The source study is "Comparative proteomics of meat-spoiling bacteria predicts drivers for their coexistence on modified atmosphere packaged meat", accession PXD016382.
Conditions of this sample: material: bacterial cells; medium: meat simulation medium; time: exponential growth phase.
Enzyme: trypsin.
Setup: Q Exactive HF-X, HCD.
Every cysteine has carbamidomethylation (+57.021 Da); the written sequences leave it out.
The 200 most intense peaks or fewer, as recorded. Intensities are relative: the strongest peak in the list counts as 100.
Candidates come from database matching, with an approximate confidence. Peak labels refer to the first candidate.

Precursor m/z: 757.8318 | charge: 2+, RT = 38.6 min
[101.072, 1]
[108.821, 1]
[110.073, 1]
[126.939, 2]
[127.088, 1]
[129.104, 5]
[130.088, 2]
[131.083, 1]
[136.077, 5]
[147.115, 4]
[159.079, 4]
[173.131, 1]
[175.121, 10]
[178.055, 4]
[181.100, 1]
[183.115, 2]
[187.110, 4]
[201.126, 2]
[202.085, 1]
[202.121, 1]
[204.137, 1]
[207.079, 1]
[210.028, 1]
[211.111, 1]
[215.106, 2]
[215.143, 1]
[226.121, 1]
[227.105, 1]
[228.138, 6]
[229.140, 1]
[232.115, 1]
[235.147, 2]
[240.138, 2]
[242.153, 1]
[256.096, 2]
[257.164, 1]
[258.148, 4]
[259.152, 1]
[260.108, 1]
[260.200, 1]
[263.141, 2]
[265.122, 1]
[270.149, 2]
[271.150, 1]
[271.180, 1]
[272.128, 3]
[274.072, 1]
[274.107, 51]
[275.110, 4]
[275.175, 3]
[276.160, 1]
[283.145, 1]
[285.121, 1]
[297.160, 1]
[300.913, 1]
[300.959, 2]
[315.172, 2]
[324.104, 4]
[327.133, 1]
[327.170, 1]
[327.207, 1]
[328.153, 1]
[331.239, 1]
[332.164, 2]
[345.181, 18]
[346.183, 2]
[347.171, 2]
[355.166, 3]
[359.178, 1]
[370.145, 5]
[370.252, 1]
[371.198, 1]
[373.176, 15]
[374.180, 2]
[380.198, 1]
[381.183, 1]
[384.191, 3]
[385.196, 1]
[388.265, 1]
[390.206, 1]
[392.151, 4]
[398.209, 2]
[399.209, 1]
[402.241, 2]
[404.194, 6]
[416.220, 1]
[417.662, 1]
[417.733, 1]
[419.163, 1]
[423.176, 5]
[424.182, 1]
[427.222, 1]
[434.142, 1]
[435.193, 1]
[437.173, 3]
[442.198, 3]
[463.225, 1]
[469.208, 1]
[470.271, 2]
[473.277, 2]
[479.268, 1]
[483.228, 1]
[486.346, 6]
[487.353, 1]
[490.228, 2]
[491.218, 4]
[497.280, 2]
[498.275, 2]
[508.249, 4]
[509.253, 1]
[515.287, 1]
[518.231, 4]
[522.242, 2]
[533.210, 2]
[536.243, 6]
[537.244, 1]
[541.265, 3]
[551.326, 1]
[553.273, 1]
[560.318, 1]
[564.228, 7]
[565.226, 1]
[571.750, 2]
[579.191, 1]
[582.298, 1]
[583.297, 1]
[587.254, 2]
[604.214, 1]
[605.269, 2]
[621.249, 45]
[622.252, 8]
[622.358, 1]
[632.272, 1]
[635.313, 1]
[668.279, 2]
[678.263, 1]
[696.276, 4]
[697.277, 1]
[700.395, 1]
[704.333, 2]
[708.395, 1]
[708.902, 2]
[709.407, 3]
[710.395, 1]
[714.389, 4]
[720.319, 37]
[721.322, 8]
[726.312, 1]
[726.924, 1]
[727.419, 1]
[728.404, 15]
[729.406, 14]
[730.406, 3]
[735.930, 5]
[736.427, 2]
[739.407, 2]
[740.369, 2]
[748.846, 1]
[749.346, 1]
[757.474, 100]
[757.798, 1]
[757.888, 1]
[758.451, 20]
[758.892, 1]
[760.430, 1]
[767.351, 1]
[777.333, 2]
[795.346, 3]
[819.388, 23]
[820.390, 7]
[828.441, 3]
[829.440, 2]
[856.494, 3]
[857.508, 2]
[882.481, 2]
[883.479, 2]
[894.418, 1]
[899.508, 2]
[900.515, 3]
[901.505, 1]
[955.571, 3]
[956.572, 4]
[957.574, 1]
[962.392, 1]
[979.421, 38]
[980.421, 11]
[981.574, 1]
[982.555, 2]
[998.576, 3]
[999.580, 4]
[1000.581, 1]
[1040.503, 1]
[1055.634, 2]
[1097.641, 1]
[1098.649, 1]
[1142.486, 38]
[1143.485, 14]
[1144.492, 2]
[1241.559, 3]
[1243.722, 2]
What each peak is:
- y1 +R, 175.121
- y3 +GD, 347.171
- y4 +G, 404.194
- y5 +C, 564.228
- y6 +G, 621.249
- y7 +V, 720.319
- y8 +V, 819.388
- y9 +C, 979.421
- y10 +Y, 1142.486
- y10++, 571.750
- y11 +V, 1241.559
- b2 +TG, 159.079
- b3 +D, 274.107
- b4 +V, 373.176
- b5 +Y, 536.243
- b6 +C, 696.276
- b7 +V, 795.346
- b8 +V, 894.418
- y9-NH3, 962.392
- b3-H2O, 256.096
- b4-H2O, 355.166
- b5-H2O, 518.231
- b6-H2O, 678.263
- b7-H2O, 777.333
- a2, 131.083
- a4, 345.181
- a5, 508.249
- a6, 668.279
- a7, 767.351
- internal DV-CO, 187.110
- internal DV, 215.106
- internal CV-CO, 232.115
- internal VY-CO, 235.147
- internal CV, 260.108
- internal VY, 263.141
- internal GDV, 272.128
- internal YC, 324.104
- internal CVV, 359.178
- internal VYC, 423.176
- internal GDVY, 435.193
- internal VYCV, 522.242
- imm(Y), 136.077
- b3 isotope, 275.110
- a4 isotope, 346.183
- b4 isotope, 374.180
- internal VYC isotope, 424.182
- a5 isotope, 509.253
- b5 isotope, 537.244
- y6 isotope, 622.252
- b6 isotope, 697.277
- y7 isotope, 721.322
- y8 isotope, 820.390
- y9 isotope, 980.421
- y10 isotope, 1143.485
- y10 2nd isotope, 1144.492
Possible peptides:
- TGDVYCVVGCGGDR (prob. 0.99)
Monoisotopic mass: 1513.6290 Da; Protein: UDP-N-acetylmuramoyl-L-alanyl-D-glutamate--2,6-diaminopimelate ligase (murE, A0AAW9JXV3); Neutral mass: 1513.649 Da; Order not shown by the fragments: T1-G2, G12-D13